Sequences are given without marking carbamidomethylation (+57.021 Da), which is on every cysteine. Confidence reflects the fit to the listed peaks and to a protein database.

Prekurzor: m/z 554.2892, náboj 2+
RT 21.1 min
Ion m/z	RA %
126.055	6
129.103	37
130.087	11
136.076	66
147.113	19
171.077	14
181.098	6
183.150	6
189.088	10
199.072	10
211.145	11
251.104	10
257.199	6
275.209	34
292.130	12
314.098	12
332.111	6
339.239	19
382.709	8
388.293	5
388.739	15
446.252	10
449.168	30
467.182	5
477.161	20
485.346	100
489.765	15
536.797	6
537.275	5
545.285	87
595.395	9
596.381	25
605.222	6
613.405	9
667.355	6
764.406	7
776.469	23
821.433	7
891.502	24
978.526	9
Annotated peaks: 485.346: y4; 545.285: parent-H2O++; 136.076: imm(Y); 129.103: y1-H2O; 275.209: y2; 596.381: y5-NH3; 891.502: y7; 776.469: y6; 477.161: b4-H2O; 147.113: y1; 339.239: internal PIK; 489.765: y8++; 388.739: y6++; 314.098: b3-H2O; 292.130: internal YQ; 130.087: y1-NH3; 211.145: internal PI; 199.072: b2-H2O; 446.252: y7++; 189.088: a2; 978.526: y8; 613.405: y5; 257.199: y2-H2O; 183.150: internal PI-CO; 605.222: b5-H2O; 332.111: b3; 388.293: y3
Top hit: ESDYQPIKK
Reliability: confident, 99%
Competing matches: none
Chemical formula: C49H78N12O17
Mass error: +2.8 ppm
Intensity explained: 84%
Bonds covered: 8 of 8
Source protein: Intraflagellar transport protein 74 homolog (IFT74, Q96LB3)
Protein's organism: Homo sapiens
Residues whose order the peaks leave open: none

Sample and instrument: Sample: Homo sapiens. Method used for fragmentation: HCD.